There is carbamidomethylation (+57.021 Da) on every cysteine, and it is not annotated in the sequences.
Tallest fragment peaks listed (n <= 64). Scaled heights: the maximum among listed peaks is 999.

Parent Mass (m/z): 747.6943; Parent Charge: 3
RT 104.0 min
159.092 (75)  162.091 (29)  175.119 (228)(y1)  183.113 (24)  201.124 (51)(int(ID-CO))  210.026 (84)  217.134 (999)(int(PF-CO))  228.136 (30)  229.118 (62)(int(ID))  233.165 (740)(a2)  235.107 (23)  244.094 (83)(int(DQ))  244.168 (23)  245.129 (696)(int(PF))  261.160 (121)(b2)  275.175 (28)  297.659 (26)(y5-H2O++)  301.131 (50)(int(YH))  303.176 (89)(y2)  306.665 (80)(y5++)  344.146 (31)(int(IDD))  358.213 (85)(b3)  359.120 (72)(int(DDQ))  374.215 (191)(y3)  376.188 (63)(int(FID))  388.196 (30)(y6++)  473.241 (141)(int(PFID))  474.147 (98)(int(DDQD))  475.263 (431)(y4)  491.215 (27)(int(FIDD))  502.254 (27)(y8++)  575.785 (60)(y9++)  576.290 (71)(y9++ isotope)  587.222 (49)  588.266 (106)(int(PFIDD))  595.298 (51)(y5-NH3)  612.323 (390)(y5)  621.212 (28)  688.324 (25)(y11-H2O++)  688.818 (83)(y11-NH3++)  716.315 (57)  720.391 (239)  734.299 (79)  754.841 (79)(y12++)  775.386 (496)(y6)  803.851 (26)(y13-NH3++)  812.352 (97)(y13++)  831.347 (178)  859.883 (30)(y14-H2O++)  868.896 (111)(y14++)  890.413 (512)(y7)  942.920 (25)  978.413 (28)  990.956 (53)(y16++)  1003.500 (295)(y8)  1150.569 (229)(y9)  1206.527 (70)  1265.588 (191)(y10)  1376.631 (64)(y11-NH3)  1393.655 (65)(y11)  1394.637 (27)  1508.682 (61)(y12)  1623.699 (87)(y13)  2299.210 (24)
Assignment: FIPFIDDQDFLDYHTAQR
Confidence in the match: confident
Other candidates: n/a
Modified residues: none | Elemental formula: C104H145N25O31 | Error: +3.2 ppm | Backbone bonds with an ion: 16 of 17 | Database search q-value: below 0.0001 | Observed mass: 2240.061 Da

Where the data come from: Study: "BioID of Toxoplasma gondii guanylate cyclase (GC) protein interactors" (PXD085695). Origin (species): Toxoplasma gondii RH. Recorded for this sample: strain: RH; material: tachyzoites (purified from human foreskin fibroblasts); treatment: biotin 160 µM; time: 18 h; medium: D10 medium on human foreskin fibroblasts; extract: streptavidin pull-down of biotinylated proteins, on-bead trypsin digest. Cleaved with trypsin. Instrument for these spectra: Q Exactive.